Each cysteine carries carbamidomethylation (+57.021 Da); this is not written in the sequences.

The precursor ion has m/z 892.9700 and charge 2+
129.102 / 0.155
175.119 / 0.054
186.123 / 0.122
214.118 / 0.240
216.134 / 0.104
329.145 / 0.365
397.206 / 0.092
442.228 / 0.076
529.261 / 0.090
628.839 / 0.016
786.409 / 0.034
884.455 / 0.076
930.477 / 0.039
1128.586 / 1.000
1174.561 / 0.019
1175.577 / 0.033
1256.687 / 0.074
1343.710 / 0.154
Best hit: NVDLSKPTPLWMVER (very high)
Modified residues: none | Molecular formula: C80H129N21O23S | Precursor error: -2.0 ppm | Explained intensity: 89% | Taxon: Pseudomonas putida | Order not shown by the fragments: N1-V2, P7-T8, P9-E14
Interpreted peaks: [(175.12, "y(1)+"), (186.12, "a(2)+"), (214.12, "b(2)+"), (216.13, "internal-SK"), (329.15, "b(3)+"), (442.23, "b(4)+"), (529.26, "b(5)+"), (628.84, "y(10)++"), (786.41, "y(13)++"), (884.46, "p-NH3++"), (930.48, "y(7)+"), (1128.59, "y(9)+"), (1256.69, "y(10)+"), (1343.71, "y(11)+")]

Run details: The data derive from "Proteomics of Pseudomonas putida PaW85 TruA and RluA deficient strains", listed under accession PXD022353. The sample originates from Pseudomonas putida KT2440. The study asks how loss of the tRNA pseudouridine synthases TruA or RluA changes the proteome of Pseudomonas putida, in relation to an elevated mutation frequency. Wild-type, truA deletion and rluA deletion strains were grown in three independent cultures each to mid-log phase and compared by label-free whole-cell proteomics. Digestion enzyme: trypsin. Mass spectrometer used: LTQ Orbitrap XL.